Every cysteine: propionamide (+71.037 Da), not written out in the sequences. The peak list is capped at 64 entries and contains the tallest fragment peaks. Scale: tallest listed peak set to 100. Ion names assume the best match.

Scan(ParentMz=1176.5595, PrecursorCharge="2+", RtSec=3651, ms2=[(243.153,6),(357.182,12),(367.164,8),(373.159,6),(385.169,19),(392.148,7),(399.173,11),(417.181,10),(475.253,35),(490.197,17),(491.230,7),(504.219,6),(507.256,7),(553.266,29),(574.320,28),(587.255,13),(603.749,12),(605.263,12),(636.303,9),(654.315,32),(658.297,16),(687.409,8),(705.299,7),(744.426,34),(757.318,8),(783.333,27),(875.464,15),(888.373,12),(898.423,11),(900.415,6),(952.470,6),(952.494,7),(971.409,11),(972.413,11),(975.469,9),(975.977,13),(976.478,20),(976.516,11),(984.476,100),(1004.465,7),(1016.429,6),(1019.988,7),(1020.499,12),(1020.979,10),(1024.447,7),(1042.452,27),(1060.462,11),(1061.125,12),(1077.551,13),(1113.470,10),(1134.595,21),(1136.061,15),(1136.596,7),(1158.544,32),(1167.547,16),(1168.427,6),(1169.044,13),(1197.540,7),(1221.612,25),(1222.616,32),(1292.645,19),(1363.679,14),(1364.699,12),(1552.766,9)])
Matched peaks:
- 475.253: y4
- 574.320: y5 +V
- 687.409: y6 +L
- 744.426: y7 +G
- 875.464: y8 +M
- 976.516: y9 +T
- 1077.551: y10 +T
- 1134.595: y11 +G
- 1221.612: y12 +S
- 1292.645: y13 +A
- 1363.679: y14 +A
- 900.415: y18++
- 984.476: y20++ +PA
- 1019.988: y21++ +A
- 385.169: b4
- 553.266: b6 +PA
- 654.315: b7 +T
- 888.373: b9 +M[+15.9949]S
- 1060.462: b11 +TA
- 952.470: y20-CH4SO++
- 975.469: y20-H2O++
- 975.977: y20-NH3++
- 367.164: b4-H2O
- 636.303: b7-H2O
- 783.333: b8-H2O
- 971.409: b10-H2O
- 972.413: b10-NH3
- 1042.452: b11-H2O
- 1113.470: b12-H2O
- 1167.547: parent-H2O++
- 417.181: internal-PATM[+15.9949]
- 605.263: internal-PATM[+15.9949]ST
- 976.478: y20-NH3++ M+1
- 1020.499: y21++ M+1
- 1222.616: y12 M+1
Best hit: [-17.0265]-QTTAPATM[+15.9949]STAASGTTMGLVEQAK (99%)
Mods: cyclisation to pyroglutamate on the N-terminus and oxidation on M8; Chemical formula: C96H162N26O38S2; Monoisotopic mass: 2351.0985 Da; Error: +2.5 ppm; Cleavages seen: 16 of 23; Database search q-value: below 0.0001; Species: Homo sapiens; Measured neutral mass: 2351.104 Da; Order not fixed by the main ion series: Q1-T3, P5-A6, M8-S9, E21-K24

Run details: Material from Homo sapiens was analysed. The sample: material: cerebral cortex; clinical group: Alzheimer disease; extract: sarkosyl-insoluble fraction. Proteins were proteolysed with trypsin. Instrument used: timsTOF Pro.